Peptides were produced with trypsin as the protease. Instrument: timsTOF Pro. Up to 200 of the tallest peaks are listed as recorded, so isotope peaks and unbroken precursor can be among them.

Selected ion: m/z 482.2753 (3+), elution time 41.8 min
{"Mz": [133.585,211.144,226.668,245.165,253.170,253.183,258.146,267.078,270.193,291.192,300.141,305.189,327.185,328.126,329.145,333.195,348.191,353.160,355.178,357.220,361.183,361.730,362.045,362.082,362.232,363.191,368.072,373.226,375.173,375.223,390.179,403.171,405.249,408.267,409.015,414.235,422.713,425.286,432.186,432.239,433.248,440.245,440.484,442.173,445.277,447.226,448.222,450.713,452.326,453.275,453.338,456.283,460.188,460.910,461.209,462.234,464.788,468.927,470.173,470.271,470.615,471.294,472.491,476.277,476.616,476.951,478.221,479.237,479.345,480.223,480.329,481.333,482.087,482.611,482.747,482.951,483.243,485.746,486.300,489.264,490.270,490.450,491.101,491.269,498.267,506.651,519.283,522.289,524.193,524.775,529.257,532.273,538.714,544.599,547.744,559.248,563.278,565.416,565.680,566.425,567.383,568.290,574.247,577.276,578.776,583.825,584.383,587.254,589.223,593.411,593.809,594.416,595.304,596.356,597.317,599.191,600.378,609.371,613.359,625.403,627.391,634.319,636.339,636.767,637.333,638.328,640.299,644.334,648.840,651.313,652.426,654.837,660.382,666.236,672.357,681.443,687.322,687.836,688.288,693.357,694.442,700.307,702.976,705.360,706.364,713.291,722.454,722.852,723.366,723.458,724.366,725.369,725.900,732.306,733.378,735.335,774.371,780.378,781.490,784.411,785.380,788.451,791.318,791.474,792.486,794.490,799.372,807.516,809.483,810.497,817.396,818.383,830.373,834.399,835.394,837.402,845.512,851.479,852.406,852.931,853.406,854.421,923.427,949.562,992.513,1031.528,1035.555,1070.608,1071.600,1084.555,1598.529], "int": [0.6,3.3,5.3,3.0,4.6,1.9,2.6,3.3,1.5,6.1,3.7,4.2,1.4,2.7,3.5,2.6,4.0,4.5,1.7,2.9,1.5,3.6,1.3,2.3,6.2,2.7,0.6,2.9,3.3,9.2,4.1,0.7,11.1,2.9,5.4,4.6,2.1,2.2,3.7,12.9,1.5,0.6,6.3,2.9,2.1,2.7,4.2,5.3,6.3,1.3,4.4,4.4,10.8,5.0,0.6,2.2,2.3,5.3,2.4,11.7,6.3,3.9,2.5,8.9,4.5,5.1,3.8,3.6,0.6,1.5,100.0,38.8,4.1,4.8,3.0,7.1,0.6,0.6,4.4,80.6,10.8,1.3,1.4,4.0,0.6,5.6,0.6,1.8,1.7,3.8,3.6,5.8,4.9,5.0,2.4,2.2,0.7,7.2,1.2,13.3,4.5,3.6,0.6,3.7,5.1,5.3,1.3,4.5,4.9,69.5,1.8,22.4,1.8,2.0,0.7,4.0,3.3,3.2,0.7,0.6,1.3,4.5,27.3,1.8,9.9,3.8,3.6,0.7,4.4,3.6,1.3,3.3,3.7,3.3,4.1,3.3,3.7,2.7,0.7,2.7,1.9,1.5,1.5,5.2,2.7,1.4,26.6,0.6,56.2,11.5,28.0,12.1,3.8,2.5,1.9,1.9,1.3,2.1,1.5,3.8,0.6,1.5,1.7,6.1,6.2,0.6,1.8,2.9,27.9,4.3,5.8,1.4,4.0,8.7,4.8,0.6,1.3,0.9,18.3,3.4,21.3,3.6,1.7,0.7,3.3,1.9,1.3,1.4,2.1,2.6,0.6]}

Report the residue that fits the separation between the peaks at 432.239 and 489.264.
Measured gap 57.025 versus residue mass 57.021: a match to glycine (G).

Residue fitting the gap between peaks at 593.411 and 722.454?
The spacing comes out at 129.043. That corresponds to glutamate (E), residue mass 129.043.

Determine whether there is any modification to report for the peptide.
No.

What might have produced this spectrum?
LRPLIESFGGVEK (near certain, 99%)

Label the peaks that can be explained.
y3+ (375.22), y4+ (432.24), y5+ (489.26), y6+ (636.34), y7+ (723.37), y8+ (852.41), b2+ (270.19), b4+ (480.33), b5+ (593.41), b6+ (722.45), b6++ (361.73), b7+ (809.48), b7++ (405.25), b10+ (1070.61), y2-H2O+ (258.15), y4-H2O+ (414.24), y7-H2O+ (705.36), y8-H2O+ (834.40), b7-H2O+ (791.47), b8-NH3++ (470.27), a5+ (565.42), a7+ (781.49), parent-H2O+++ (476.28), int PL (211.14), int FGGV (361.18), b4+ isotope (481.33), y5+ isotope (490.27), y5+ 2nd isotope (491.27), b5+ isotope (594.42), y7-H2O+ isotope (706.36), b6+ isotope (723.46), y7+ isotope (724.37), y7+ 2nd isotope (725.37)

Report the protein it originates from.
ROK family protein (FSA04_03195, A0A5C6LDK4), residues 56 to 68; the same sequence is also encoded elsewhere (other genes: 1).